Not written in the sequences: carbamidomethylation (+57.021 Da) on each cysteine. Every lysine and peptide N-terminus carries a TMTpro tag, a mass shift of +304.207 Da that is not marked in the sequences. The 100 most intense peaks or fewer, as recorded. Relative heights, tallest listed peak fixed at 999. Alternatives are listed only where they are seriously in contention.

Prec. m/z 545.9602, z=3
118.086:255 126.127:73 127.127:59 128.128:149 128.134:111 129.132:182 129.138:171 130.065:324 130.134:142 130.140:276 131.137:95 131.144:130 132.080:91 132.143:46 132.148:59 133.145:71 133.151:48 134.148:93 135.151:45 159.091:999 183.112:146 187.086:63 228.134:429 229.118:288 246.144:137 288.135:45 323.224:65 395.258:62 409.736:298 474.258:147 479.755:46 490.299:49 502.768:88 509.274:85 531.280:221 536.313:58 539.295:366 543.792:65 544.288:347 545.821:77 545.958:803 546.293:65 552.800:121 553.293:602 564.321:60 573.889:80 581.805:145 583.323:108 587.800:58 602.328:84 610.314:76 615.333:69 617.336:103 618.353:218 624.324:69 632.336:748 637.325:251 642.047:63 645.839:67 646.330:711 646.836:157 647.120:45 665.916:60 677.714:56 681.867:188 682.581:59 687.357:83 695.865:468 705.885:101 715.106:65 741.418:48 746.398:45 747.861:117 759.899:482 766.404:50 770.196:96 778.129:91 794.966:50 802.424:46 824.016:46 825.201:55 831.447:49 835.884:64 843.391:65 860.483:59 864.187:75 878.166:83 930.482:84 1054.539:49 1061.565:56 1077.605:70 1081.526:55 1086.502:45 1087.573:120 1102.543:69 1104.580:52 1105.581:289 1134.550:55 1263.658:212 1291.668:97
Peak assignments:
- immonium W, 159.091
- prec+++, 545.958
- y5, 632.336
- b8++, 646.330
- b7++, 553.293
- b10++, 759.899
- b9++, 695.865
- y2-H2O, 228.134
- b7-H2O++, 544.288
- b4++, 409.736
- b7, 1105.581
- y2-NH3, 229.118
- tag reporter, 130.140
- y1, 118.086
- b8-H2O++, 637.325
- a8, 1263.658
- tag reporter, 129.132
- tag reporter, 129.138
- b8++ M+1, 646.836
- tag reporter, 128.128
- b5++, 474.258
- tag reporter, 130.134
- y2, 246.144
- tag reporter, 131.144
- b7-H2O, 1087.573
- tag reporter, 128.134
- b8, 1291.668
- tag reporter, 131.137
- tag reporter, 134.148
- b6++, 502.768
- b5-NH3, 930.482
- b9-NH3++, 687.357
- tag reporter, 126.127
- tag reporter, 133.145
- prec+++ M+1, 546.293
- tag reporter, 132.148
- tag reporter, 127.127
- tag reporter, 133.151
- tag reporter, 132.143
- tag reporter, 135.151
- internal-TW, 288.135
Proposed sequence: LREDEGTWVQV, near certain, 99%
Chemical formula: C66[13C]7H115N17[15N]2O23
Matched intensity: 66%
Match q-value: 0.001
Species: Homo sapiens
Neutral mass: 1634.859 Da
Residues whose order the peaks leave open: L1-D4

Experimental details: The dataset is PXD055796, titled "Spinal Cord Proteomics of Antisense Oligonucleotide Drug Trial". Material from Homo sapiens was analysed. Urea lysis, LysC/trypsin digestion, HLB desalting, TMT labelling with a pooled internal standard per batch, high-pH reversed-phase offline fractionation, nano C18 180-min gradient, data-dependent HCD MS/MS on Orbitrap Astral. Conditions of this sample: run type: fraction series; material: spinal cord tissue; extract: high-pH reversed-phase peptide fraction; fraction: 56. The sample was digested using trypsin. The peptide ions were fragmented by HCD; the mass spectrometer was Orbitrap Astral.